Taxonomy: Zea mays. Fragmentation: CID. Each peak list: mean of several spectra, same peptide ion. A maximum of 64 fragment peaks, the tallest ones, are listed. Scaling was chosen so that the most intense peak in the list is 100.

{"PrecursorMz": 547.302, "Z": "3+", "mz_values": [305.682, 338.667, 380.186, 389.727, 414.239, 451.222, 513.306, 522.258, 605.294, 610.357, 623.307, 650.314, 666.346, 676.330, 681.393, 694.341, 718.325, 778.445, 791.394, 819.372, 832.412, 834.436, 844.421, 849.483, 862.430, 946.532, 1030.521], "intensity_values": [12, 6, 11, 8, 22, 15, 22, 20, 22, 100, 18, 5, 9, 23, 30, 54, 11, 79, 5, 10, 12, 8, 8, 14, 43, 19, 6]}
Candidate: PGPGAAATAPAPAPVAARP
Confidence in the match: near certain, 99%
Not ruled out: none found
Mods: none | Calculated monoisotopic mass: 1638.8842 Da
Annotated peaks: y4+ = 414.24, y5+ = 513.31, y6+ = 610.36, y6++ = 305.68, y7+ = 681.39, y8+ = 778.45, y8++ = 389.73, y9+ = 849.48, y10+ = 946.53, b5+ = 380.19, b6+ = 451.22, b7+ = 522.26, b8+ = 623.31, b9+ = 694.34, b10+ = 791.39, b11+ = 862.43, b13+ = 1030.52, b8-H2O+ = 605.29, b9-H2O+ = 676.33, b11-H2O+ = 844.42, a9+ = 666.35, a11+ = 834.44